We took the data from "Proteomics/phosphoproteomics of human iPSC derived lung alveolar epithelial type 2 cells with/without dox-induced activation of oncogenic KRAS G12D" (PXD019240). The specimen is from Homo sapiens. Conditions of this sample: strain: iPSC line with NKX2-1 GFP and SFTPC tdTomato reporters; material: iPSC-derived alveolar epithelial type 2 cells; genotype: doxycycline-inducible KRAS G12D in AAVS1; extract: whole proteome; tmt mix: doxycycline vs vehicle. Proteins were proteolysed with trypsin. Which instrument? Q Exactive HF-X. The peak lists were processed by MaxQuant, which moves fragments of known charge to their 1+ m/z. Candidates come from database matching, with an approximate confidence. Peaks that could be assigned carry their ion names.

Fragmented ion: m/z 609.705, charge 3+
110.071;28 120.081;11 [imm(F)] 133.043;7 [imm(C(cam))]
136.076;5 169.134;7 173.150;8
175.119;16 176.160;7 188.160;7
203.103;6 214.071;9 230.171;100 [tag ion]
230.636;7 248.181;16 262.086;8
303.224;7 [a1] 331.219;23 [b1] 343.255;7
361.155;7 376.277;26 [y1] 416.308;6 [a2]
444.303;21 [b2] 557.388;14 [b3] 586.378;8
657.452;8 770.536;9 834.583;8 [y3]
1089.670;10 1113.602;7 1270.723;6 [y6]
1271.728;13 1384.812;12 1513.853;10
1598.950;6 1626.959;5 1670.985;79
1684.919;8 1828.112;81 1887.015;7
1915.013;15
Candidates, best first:
- (tmt)-TIIFC(cam)ETK(tmt)K(tmt) - very strong
Modifications: a TMT 6/10/11-plex tag on the N-terminus, carbamidomethylation on C5, a TMT 6/10/11-plex tag on K8 and a TMT 6/10/11-plex tag on K9; Molecular formula: C75[13C]12H146N15[15N]3O21S; Calculated mass: 1826.0944 Da; Matched intensity: 35%; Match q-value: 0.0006; From protein: Nucleolar RNA helicase 2 (DDX21, Q9NR30); Position in protein: 441-449; Observed mass: 1826.093 Da; Order not fixed by the main ion series: F4-E6, T7-K8